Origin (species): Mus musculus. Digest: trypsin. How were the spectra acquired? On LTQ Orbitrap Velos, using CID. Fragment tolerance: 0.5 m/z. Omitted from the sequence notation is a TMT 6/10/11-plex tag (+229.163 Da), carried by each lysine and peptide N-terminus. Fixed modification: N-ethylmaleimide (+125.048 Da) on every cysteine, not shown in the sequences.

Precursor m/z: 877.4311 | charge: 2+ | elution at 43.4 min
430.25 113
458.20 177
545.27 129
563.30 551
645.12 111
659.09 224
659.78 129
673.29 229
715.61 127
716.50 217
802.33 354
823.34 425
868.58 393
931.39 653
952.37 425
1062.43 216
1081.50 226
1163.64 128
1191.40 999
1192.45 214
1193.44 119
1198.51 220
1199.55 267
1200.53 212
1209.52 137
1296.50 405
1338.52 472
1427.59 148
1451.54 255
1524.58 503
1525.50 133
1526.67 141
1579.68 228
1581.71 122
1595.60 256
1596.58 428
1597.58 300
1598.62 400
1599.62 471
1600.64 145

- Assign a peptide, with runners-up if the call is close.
  PMSQEEMEFIQR
Conf.: 99%

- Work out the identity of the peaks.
  b8 1191.40, b6 931.39, y4 563.30, b9 1338.52, y6 823.34, y7 952.37, y10 1296.50, precursor-H2O++ 868.58, b5 802.33, b10 1451.54, b4 673.29, b11 1579.68, y8 1081.50, b7 1062.43, b2 458.20, y11 1427.59, y9 1209.52, b3 545.27, a2 430.25